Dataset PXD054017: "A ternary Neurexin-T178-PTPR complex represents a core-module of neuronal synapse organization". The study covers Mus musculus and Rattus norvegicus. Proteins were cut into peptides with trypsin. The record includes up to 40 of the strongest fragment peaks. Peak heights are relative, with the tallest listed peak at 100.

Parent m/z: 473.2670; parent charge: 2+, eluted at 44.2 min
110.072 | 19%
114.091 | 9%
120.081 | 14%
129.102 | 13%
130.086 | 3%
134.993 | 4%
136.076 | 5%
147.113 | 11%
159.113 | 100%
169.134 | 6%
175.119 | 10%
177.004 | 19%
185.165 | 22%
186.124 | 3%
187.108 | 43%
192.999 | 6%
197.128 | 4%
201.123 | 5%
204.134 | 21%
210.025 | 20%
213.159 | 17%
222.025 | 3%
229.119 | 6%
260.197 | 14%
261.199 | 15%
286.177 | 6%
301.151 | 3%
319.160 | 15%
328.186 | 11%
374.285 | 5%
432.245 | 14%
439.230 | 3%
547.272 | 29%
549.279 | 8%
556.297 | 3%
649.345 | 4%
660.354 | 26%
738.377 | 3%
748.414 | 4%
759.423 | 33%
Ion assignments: 147.113 = y1, 204.134 = y2, 319.160 = y3, 432.245 = y4, 547.272 = y5, 660.354 = y6, 759.423 = y7, 187.108 = b2, 286.177 = b3, 129.102 = y1-18, 130.086 = y1-17, 186.124 = y2-18, 301.151 = y3-18, 159.113 = a2, 185.165 = int(VI-28), 201.123 = int(ID-28), 213.159 = int(VI), 229.119 = int(ID), 328.186 = int(VID)
Proposed sequence: SVVIDLDGK
Chance of being right: 0.99
PTMs: none; Elemental formula: C41H72N10O15; Mass error: +1.7 ppm; Explained intensity: 68%; Bonds covered: 7 of 8; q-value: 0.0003; Stretches of unproven order: S1-V2